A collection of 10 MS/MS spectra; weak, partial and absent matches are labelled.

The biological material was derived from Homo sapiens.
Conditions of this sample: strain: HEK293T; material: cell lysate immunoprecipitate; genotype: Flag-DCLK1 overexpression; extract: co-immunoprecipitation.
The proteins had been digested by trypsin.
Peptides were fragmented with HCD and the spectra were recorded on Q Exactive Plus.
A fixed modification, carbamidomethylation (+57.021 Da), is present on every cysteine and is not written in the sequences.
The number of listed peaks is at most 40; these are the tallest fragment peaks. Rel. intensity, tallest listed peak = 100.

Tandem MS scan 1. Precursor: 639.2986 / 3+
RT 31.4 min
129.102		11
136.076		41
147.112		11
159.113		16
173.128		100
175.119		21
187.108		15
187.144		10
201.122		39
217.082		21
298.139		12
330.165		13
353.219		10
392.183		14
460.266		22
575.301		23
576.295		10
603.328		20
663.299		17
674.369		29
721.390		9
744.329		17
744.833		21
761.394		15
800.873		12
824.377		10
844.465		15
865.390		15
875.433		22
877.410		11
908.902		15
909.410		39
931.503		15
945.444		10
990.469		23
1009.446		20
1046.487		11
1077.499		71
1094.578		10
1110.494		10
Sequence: VSELYDVTWEEM(ox)RDK
Confidence in the match: 99%
Molecular formula: C83H126N20O30S
Protein match: ER membrane protein complex subunit 2 (EMC2, Q15006)
Order not fixed by the main ion series: Y5-V7, W9-D14
Annotation: 147.112 is y1 | 1009.446 is y7 | 1110.494 is y8 | 744.329 is y11(2+) | 800.873 is y12(2+) | 865.390 is y13(2+) | 908.902 is y14(2+) | 187.108 is b2 | 129.102 is y1-H2O | 945.444 is y7-CH4SO | 1046.487 is y8-CH4SO | 298.139 is b3-H2O | 159.113 is a2 | 330.165 is int. SEL | 392.183 is int. LYD | 136.076 is Y immonium | 744.833 is y11(2+) isotope

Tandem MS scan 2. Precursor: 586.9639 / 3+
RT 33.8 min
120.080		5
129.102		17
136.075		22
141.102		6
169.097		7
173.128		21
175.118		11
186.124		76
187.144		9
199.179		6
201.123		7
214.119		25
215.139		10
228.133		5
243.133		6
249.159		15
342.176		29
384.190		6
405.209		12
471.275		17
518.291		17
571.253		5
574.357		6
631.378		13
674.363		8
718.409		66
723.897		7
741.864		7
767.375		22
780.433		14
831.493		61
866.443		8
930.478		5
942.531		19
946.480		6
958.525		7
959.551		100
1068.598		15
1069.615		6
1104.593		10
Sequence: YLEEVMKVPVYCTK
Confidence in the match: 90%
Molecular formula: C80H127N17O23S2
Protein match: Phosphoacetylglucosamine mutase (PGM3, O95394)
Order not fixed by the main ion series: Y1-L2, E3-K7, P9-V10, Y11-K14
Annotation: 571.253 is y4 | 767.375 is y6 | 384.190 is y6(2+) | 866.443 is y7 | 741.864 is y12(2+) | 129.102 is y1-H2O | 249.159 is a2 | 136.075 is Y immonium

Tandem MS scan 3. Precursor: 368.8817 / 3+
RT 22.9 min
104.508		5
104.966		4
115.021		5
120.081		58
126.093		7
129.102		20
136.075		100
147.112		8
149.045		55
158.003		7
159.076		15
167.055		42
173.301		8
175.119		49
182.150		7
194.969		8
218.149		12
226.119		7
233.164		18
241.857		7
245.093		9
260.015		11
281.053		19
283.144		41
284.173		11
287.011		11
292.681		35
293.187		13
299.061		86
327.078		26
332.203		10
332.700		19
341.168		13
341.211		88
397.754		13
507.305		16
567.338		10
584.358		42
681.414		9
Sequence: YFLPPGVRR
Confidence in the match: 95%
Molecular formula: C53H81N15O11
Order not fixed by the main ion series: Y1-F2, P5-R8
Annotation: 175.119 is y1 | 584.358 is y5 | 292.681 is y5(2+) | 681.414 is y6 | 341.211 is y6(2+) | 397.754 is y7(2+) | 567.338 is y5-NH3 | 284.173 is y5-NH3(2+) | 332.700 is y6-NH3(2+) | 283.144 is a2 | 507.305 is int. PPGVR | 120.081 is F immonium | 136.075 is Y immonium

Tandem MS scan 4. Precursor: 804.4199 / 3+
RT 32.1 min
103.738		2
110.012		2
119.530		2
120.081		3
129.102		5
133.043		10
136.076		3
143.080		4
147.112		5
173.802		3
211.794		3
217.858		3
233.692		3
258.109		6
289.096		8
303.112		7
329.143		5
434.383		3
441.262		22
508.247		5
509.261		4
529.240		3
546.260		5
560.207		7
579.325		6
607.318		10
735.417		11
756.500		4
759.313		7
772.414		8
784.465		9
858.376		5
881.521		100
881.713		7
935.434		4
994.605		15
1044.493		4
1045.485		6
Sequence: AACQEAQVFGNQLIPPNAQVKK
Confidence in the match: 90%
Molecular formula: C105H171N31O32S
Protein match: Acylglycerol kinase, mitochondrial (AGK, Q53H12)
Order not fixed by the main ion series: Q4-E5, A6-Q7, F9-L13, P16-K21
Annotation: 147.112 is y1 | 784.465 is y7 | 881.521 is y8 | 441.262 is y8(2+) | 994.605 is y9 | 143.080 is b2 | 303.112 is b3 | 560.207 is b5 | 759.313 is b7 | 858.376 is b8 | 129.102 is y1-H2O | 258.109 is int. QE | 289.096 is int. CQ | 329.143 is int. QEA | 508.247 is int. PPNAQ | 607.318 is int. PPNAQV | 120.081 is F immonium | 133.043 is C(cam) immonium

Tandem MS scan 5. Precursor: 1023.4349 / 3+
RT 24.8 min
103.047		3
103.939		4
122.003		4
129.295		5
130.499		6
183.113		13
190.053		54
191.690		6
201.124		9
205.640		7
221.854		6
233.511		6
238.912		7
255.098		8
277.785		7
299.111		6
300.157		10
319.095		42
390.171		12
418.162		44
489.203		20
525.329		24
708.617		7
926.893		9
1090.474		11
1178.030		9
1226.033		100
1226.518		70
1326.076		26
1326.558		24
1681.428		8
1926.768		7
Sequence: (ac)-M(ox)EVAEPSSPTEEEEEEEEHSAEPRPR
Confidence in the match: 90%
Molecular formula: C124H190N34O55S
Protein match: BRISC and BRCA1-A complex member 1 (BABAM1, Q9NWV8)
Order not fixed by the main ion series: P6-S8, P9-E11, E12-E22, P23-R26
Annotation: 525.329 is y4 | 926.893 is y15(2+) | 1090.474 is y18(2+) | 1226.033 is y21(2+) | 1326.076 is y23(2+) | 190.053 is b1 | 319.095 is b2 | 418.162 is b3 | 489.203 is b4 | 255.098 is b2-CH4SO | 1926.768 is b17-CH4SO | 390.171 is a3 | 300.157 is int. EVA

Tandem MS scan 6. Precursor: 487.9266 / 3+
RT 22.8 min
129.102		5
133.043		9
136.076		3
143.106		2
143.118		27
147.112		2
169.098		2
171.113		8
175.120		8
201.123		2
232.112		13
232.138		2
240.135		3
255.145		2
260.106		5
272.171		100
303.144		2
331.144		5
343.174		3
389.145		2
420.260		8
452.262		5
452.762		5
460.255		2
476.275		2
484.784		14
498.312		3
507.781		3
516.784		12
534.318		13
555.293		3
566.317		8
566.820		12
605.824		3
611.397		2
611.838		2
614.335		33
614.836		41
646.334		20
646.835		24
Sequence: AVCVEAGM(ox)IALRR
Confidence in the match: 90%
Molecular formula: C60H108N20O18S2
Protein match: 26S proteasome regulatory subunit 6A (PSMC3, P17980)
Order not fixed by the main ion series: A1-V2, A6-R12
Annotation: 175.120 is y1 | 452.262 is y8(2+) | 516.784 is y9(2+) | 566.317 is y10(2+) | 646.334 is y11(2+) | 171.113 is b2 | 331.144 is b3 | 498.312 is y4-NH3 | 611.397 is y5-NH3 | 420.260 is y8-CH4SO(2+) | 484.784 is y9-CH4SO(2+) | 507.781 is y9-H2O(2+) | 534.318 is y10-CH4SO(2+) | 614.335 is y11-CH4SO(2+) | 143.118 is a2 | 303.144 is a3 | 133.043 is C(cam) immonium | 452.762 is y8(2+) isotope | 614.836 is y11-CH4SO(2+) isotope | 646.835 is y11(2+) isotope

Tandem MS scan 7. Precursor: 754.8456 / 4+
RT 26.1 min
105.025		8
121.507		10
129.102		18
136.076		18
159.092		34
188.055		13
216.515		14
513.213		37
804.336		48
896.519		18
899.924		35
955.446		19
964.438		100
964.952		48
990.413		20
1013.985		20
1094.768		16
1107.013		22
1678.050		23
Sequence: HVEM(ox)YQWVETEESREYTEDGQVKK
Confidence in the match: 60%
Annotation: 899.924 is y15(2+) | 964.438 is y16(2+) | 1013.985 is y17(2+) | 1107.013 is y18(2+) | 513.213 is b4 | 804.336 is b6 | 990.413 is b7 | 129.102 is y1-H2O | 955.446 is y16-H2O(2+) | 136.076 is Y immonium | 159.092 is W immonium

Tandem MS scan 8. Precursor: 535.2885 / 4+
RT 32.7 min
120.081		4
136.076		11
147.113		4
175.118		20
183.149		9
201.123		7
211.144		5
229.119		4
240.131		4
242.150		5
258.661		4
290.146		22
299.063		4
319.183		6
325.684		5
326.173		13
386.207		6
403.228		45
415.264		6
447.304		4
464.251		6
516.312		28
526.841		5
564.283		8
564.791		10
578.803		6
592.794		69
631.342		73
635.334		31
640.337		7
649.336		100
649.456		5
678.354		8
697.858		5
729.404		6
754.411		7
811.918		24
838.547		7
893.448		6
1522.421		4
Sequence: IRGTSYQSPHGIPIDLLDR
Confidence in the match: 99%
Molecular formula: C94H152N28O29
Protein match: RuvB-like 2 (RUVBL2, Q9Y230)
Order not fixed by the main ion series: I1-Y6, Q7-S8, P9-H10
Annotation: 175.118 is y1 | 290.146 is y2 | 403.228 is y3 | 516.312 is y4 | 258.661 is y4(2+) | 631.342 is y5 | 678.354 is b6 | 893.448 is b8 | 564.283 is b10(2+) | 592.794 is b11(2+) | 649.336 is b12(2+) | 697.858 is b13(2+) | 754.411 is b14(2+) | 811.918 is b15(2+) | 386.207 is y3-NH3 | 640.337 is b12-H2O(2+) | 183.149 is int. IP-CO | 201.123 is int. ID-CO | 211.144 is int. IP | 229.119 is int. ID | 326.173 is int. PID | 136.076 is Y immonium

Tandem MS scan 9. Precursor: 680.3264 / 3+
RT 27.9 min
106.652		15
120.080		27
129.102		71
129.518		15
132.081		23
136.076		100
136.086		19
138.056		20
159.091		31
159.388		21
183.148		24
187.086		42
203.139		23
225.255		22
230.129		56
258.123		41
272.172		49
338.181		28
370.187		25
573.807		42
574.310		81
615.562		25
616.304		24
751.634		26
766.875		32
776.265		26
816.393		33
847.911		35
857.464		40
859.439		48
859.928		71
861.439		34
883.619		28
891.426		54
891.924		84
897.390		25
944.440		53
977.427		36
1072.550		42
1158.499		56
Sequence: AWSYAM(ox)QLKQEANTEPR
Confidence in the match: 90%
Molecular formula: C88H135N25O29S
Protein match: Signal recognition particle subunit SRP68 (SRP68, Q9UHB9)
Order not fixed by the main ion series: A1-W2, Y4-L8, E11-A12, N13-E15, P16-R17
Annotation: 272.172 is y2 | 616.304 is y5 | 816.393 is y7 | 944.440 is y8 | 1072.550 is y9 | 847.911 is y14(2+) | 891.426 is y15(2+) | 258.123 is b2 | 230.129 is a2 | 136.076 is Y immonium | 159.091 is W immonium | 891.924 is y15(2+) isotope

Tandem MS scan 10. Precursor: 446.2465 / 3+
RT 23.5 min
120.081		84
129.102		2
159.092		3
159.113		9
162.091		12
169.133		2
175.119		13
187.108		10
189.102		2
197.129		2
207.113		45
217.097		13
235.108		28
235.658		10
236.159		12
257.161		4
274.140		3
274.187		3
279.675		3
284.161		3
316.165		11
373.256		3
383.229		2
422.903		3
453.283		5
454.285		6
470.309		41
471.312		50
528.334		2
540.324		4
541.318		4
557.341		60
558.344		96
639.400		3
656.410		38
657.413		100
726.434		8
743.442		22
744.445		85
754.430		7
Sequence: APFDLFENKKK
Confidence in the match: 40%
Annotation: 316.165 is b3 | 129.102 is y1-H2O | 120.081 is F immonium